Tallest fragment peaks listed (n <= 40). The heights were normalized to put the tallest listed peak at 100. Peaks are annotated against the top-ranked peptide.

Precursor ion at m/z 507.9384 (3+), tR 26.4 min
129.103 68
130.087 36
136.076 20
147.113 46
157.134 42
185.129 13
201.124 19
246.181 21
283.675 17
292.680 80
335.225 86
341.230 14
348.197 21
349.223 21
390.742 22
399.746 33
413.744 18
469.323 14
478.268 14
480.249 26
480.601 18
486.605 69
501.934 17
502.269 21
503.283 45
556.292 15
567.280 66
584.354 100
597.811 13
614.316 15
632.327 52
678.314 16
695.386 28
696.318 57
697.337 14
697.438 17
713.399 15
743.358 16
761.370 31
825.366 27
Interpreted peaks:
- y1, 147.113
- y2, 246.181
- y4, 480.249
- y5, 567.280
- y6, 696.318
- y7, 825.366
- b2, 185.129
- b3, 341.230
- b4, 469.323
- b5, 584.354
- b5^2+, 292.680
- b6, 697.438
- b6^2+, 349.223
- b7^2+, 413.744
- b8^2+, 478.268
- y1-H2O, 129.103
- y1-NH3, 130.087
- y5-CH4SO, 503.283
- y6-CH4SO, 632.327
- y6-H2O, 678.314
- y7-CH4SO, 761.370
- b5-H2O^2+, 283.675
- b10-H2O^2+, 556.292
- a2, 157.134
- p-CH4SO^3+, 486.605
- p-H2O^3+, 501.934
- p-H2O^3+ iso1, 502.269
Interpretation: ALRKDIEESSM[+15.9949]VK
ID confidence: almost certain, 99%
Modifications: oxidation on M11
Elemental formula: C63H112N18O23S
Mass error: +4.3 ppm
Matched intensity: 75%
From protein: Neurofilament medium polypeptide (Nefm, P08553)
Residues: 203-215
Taxon: Mus musculus
Neutral mass: 1520.793 Da

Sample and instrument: Organisms in this study: Homo sapiens and Mus musculus. Experimental condition: material: cortex; genotype: wild type; treatment: immunoprecipitation with anti-CUL3; time: adult; extract: immunoprecipitate. Digestion of the proteins employed trypsin. How were the spectra acquired? On Q Exactive, using HCD.